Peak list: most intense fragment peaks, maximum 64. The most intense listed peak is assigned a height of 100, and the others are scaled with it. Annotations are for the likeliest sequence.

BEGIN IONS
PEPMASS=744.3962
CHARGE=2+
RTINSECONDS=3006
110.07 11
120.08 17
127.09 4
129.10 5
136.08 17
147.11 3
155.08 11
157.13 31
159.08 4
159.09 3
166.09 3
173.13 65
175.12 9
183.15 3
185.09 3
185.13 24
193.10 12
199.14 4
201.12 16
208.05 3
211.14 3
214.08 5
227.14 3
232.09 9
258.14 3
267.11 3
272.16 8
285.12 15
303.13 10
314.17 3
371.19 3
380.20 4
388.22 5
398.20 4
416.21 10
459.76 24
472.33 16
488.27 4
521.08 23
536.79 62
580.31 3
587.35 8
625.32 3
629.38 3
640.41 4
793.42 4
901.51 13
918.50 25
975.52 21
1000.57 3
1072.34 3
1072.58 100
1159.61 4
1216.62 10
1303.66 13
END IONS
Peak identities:
175.12 y(1)
472.33 y(4)
587.35 y(5)
918.50 y(8)
459.76 y(8)^2+
975.52 y(9)
488.27 y(9)^2+
1072.58 y(10)
536.79 y(10)^2+
1159.61 y(11)
580.31 y(11)^2+
1216.62 y(12)
1303.66 y(13)
185.13 b(2)
272.16 b(3)
416.21 b(5)
398.20 b(5)-H2O
157.13 a(2)
388.22 a(5)
127.09 int PG-CO
155.08 int PG
173.13 int LS-CO
185.09 int SP
201.12 int LS
214.08 int SGS-H2O
232.09 int SGS
258.14 int LSG
120.08 immonium F
Sequences that fit:
- ALSGSPGPSFDALIR	0.99
Modified residues: none
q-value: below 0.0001
Protein match: Lysozyme inhibitor LprI-like N-terminal domain-containing protein (CCNA_03081, A0A0H3CCB4)
Residues: 103-117
Neutral mass: 1486.778 Da

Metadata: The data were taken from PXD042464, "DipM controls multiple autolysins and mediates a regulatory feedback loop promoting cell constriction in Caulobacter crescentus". The sample material stems from Caulobacter vibrioides. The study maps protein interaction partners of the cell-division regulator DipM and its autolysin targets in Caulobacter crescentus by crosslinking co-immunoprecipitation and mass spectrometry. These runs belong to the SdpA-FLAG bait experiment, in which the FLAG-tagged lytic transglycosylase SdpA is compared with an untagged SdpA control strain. The sample: strain: NA1000 derivative; material: cells; extract: anti-FLAG co-immunoprecipitation after formaldehyde crosslinking. Digestion was done with trypsin. Spectra were acquired by HCD fragmentation; the instrument was Q Exactive Plus.